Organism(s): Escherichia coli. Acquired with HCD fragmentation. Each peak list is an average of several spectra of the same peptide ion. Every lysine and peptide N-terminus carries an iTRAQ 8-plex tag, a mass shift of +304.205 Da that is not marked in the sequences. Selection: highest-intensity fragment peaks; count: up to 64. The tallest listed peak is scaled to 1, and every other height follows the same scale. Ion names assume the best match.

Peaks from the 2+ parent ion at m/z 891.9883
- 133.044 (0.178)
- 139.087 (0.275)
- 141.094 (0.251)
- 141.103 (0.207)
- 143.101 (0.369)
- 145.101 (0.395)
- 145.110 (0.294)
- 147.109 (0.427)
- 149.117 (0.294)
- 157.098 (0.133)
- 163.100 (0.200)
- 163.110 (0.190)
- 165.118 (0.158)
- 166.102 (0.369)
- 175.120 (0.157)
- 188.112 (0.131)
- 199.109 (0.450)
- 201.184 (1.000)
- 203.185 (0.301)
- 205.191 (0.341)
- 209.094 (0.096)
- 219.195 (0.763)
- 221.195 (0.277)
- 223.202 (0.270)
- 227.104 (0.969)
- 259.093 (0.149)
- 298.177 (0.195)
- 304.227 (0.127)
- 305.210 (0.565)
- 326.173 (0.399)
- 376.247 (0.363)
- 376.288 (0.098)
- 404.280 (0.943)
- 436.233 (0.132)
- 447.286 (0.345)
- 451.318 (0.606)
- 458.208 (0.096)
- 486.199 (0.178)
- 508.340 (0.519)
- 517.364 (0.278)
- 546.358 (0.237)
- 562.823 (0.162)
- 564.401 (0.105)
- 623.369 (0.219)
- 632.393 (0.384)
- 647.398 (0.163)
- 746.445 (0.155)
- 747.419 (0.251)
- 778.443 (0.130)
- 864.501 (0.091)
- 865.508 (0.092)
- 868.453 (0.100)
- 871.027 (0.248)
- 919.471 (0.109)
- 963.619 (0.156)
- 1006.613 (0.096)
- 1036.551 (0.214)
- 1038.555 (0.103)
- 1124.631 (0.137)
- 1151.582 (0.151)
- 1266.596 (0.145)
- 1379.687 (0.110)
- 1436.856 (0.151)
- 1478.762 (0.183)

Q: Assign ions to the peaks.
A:
404.28,b1
451.32,y1
305.21,tag ion
632.39,b3
517.36,b2
747.42,b4
1036.55,y7
1151.58,y8
1266.60,y9
1379.69,y10
919.47,b6
376.29,a1
865.51,y5 isotope
864.50,y5

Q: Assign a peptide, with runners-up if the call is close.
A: VLN[Deamidated]N[Deamidated]GDLGENK
Confidence in the match: 0.99

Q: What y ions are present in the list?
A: y1, y5, y7, y8, y9 and y10.

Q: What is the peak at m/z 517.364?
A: The ion b2 accounts for m/z 517.364: the first 2 residues (VL), charge 1+.